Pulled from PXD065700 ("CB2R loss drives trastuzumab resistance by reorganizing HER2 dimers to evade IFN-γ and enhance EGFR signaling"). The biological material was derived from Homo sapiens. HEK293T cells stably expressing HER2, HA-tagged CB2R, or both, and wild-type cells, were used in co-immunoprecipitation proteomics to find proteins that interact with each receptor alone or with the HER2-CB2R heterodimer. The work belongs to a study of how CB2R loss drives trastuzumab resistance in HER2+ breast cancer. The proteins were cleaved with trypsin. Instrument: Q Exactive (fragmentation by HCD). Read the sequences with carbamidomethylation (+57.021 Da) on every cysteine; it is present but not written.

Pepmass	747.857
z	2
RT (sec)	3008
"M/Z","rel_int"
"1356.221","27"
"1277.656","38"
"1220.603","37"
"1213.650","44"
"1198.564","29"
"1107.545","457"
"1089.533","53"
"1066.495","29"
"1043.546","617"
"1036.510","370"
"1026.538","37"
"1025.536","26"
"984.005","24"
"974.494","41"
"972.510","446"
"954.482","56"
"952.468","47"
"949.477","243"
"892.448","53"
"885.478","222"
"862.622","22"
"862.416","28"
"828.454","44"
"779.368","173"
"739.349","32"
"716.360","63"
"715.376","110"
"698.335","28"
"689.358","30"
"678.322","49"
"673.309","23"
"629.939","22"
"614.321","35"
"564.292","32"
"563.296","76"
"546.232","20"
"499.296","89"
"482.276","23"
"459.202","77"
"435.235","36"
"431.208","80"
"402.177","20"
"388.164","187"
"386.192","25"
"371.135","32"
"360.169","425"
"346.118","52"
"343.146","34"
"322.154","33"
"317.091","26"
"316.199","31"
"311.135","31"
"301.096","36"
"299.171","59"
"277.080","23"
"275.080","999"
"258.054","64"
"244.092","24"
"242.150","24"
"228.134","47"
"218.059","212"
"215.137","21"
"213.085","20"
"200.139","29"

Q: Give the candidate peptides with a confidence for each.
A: CGGIASGLTDQLM(ox)R 99%

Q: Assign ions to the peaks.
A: 322.154 y2, 435.235 y3, 563.296 y4, 678.322 y5, 779.368 y6, 892.448 y7, 949.477 y8, 1036.510 y9, 1107.545 y10, 1277.656 y12, 218.059 b2, 275.080 b3, 388.164 b4, 459.202 b5, 546.232 b6, 499.296 y4-CH4SO, 614.321 y5-CH4SO, 715.376 y6-CH4SO, 828.454 y7-CH4SO, 885.478 y8-CH4SO, 972.510 y9-CH4SO, 1043.546 y10-CH4SO, 1089.533 y10-H2O, 1213.650 y12-CH4SO, 698.335 b8-H2O, 360.169 a4, 431.208 a5, 739.349 precursor-NH3 2+, 215.137 int(LT), 228.134 int(GGI), 242.150 int(QL), 244.092 int(DQ), 299.171 int(GGIA)